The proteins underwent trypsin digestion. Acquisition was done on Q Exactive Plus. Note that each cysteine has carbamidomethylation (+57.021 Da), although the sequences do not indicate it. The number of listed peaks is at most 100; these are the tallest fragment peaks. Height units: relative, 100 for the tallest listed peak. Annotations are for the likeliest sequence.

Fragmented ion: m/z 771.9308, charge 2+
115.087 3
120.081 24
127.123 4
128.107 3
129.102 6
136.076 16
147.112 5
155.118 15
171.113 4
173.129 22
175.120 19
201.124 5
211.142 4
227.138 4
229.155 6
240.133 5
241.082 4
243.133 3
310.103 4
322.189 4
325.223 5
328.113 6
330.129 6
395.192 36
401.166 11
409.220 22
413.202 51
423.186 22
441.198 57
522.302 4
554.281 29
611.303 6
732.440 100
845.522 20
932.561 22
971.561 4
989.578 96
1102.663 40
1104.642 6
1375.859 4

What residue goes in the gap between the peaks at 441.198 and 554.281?
Taking the difference yields 113.083, in agreement with leucine or isoleucine (L/I), residue mass 113.084.

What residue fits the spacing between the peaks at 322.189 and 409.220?
The spacing of 87.031 matches serine (S), whose residue mass is 87.032.

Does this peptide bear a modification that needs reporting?
Affirmative: cyclisation to pyroglutamate on the N-terminus.

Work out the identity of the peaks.
175.120 -> y1 +R; 322.189 -> y2 +F; 409.220 -> y3 +S; 522.302 -> y4 +L; 732.440 -> y6 +PL; 845.522 -> y7 +I; 932.561 -> y8 +S; 989.578 -> y9 +G; 1102.663 -> y10 +L; 241.082 -> b2 +[-17.0265]-QE; 328.113 -> b3 +S; 441.198 -> b4 +I; 554.281 -> b5 +L; 611.303 -> b6 +G; 971.561 -> y9-H2O; 310.103 -> b3-H2O; 423.186 -> b4-H2O; 413.202 -> a4; 171.113 -> internal-LG; 173.129 -> internal-SI-CO; 201.124 -> internal-SI; 211.142 -> internal-IP; 120.081 -> imm(F)

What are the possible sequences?
[-17.0265]-QESILGSIPLLSFR
P(correct): 99%